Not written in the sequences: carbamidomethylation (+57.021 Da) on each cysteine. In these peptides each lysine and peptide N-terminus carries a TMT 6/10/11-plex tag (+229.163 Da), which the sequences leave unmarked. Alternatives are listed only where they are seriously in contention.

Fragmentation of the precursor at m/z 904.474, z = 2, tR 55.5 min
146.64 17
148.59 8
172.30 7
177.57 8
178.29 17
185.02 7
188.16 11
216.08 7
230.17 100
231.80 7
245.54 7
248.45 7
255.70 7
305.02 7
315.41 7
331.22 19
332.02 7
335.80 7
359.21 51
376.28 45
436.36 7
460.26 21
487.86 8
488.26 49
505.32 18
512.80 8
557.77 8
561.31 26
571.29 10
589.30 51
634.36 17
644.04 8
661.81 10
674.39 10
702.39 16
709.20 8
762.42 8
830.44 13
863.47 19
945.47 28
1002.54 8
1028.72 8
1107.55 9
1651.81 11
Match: EETIQDTQEEK
ID confidence: 0.99
Competing matches: none
Mods: only the fixed ones; Calculated mass: 1806.9253 Da; Explained intensity: 68%; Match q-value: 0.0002; From protein: Band 4.1-like protein 2 (Epb41l2, O70318); Location: 167-177; Precursor neutral mass: 1806.933 Da; Order not fixed by the main ion series: none
Labelled peaks:
230.17  intact tag
331.22  a1
359.21  b1
376.28  y1
460.26  a2
488.26  b2
505.32  y2
561.31  a3
571.29  b3-H2O
589.30  b3
634.36  y3
674.39  a4
702.39  b4
762.42  y4
830.44  b5
863.47  y5
945.47  b6

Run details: The biological material was derived from Mus musculus. The proteins were cleaved with trypsin. Acquisition was done on Orbitrap Fusion Lumos.